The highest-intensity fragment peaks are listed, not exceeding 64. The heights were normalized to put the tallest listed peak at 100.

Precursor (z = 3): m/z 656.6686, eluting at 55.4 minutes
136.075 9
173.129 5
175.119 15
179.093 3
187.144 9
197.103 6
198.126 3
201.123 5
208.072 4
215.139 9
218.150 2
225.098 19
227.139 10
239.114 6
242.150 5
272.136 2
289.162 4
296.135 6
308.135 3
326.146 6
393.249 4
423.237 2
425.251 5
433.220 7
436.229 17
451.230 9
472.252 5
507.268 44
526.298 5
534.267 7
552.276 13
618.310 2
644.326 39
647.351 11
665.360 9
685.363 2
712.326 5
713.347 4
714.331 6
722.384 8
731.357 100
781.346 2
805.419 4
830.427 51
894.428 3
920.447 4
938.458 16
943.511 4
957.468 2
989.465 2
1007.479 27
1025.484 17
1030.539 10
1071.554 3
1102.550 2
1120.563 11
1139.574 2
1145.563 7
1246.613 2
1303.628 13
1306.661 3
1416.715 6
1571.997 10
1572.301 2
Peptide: [Acetyl]-AISHTLGTDSLVSHAFNR
Posterior probability: 99%
Competing matches: none
Modifications: acetylation on the N-terminus | Precursor error: -1.1 ppm | Explained intensity: 88% | Backbone bonds with an ion: 15 of 17 | Species: Schistosoma mansoni
Ions assigned: {"int(IS-CO)": 173.129, "y1": 175.119, "int(TL-CO)": 187.144, "int(SH-CO)": 197.103, "int(IS)": 201.123, "int(TL)": 215.139, "int(SH)": 225.098, "b2": 227.139, "int(HT)": 239.114, "y2-NH3": 272.136, "y2": 289.162, "int(SHA)": 296.135, "int(SHT-H2O)": 308.135, "int(SHT)": 326.146, "a4": 423.237, "b4-H2O": 433.220, "y3": 436.229, "b4": 451.230, "y8(2+)": 472.252, "y4": 507.268, "b5-H2O": 534.267, "b5": 552.276, "y5": 644.326, "b6-H2O": 647.351, "b6": 665.360, "y6-H2O": 713.347, "y6-NH3": 714.331, "b7": 722.384, "y6": 731.357, "b8-H2O": 805.419, "y7": 830.427, "b9-H2O": 920.447, "b9": 938.458, "y8": 943.511, "b10-H2O": 1007.479, "b10": 1025.484, "y9": 1030.539, "b11-H2O": 1120.563, "y10": 1145.563, "y11": 1246.613, "y12": 1303.628, "b13-H2O": 1306.661, "y13": 1416.715}

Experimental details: The biological source of the sample is Schistosoma mansoni. Conditions of this sample: material: esophageal fragment; time: adult, 45 days after mouse infection. The protease used was trypsin.